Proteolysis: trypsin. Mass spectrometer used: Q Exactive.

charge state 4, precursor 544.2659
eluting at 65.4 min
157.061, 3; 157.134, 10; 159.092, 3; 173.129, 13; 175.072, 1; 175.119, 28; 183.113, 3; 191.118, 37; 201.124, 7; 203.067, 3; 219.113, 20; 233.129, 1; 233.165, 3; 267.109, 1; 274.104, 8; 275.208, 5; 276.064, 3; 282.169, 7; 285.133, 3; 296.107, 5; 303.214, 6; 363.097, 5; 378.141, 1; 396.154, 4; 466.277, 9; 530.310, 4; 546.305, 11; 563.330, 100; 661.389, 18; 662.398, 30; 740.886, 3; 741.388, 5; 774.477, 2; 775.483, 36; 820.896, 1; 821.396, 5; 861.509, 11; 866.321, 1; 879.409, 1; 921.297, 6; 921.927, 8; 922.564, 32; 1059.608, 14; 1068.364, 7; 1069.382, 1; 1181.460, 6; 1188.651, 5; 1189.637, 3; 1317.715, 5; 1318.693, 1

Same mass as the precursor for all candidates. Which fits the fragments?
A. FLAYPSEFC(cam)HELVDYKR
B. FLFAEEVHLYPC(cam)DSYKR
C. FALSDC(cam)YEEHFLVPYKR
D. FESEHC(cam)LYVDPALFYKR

C - FALSDC(cam)YEEHFLVPYKR.

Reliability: 0.99
Ion assignments: internal-LS-CO = 173.129; internal-SD-CO = 175.072; y1 = 175.119; internal-LS-H2O = 183.113; a2 = 191.118; internal-LS = 201.124; internal-SD = 203.067; b2 = 219.113; internal-EH = 267.109; internal-DC(cam) = 276.064; y4²⁺ = 282.169; internal-HF = 285.133; y2 = 303.214; internal-SDC(cam) = 363.097; internal-EEH-H2O = 378.141; internal-EEH = 396.154; y3 = 466.277; y8²⁺ = 530.310; y4-NH3 = 546.305; y4 = 563.330; y5 = 662.398; y11²⁺ = 740.886; y11²⁺ 13C = 741.388; y6 = 775.483; y12²⁺ = 820.896; y14²⁺ = 921.927; y8 = 1059.608; y9 = 1188.651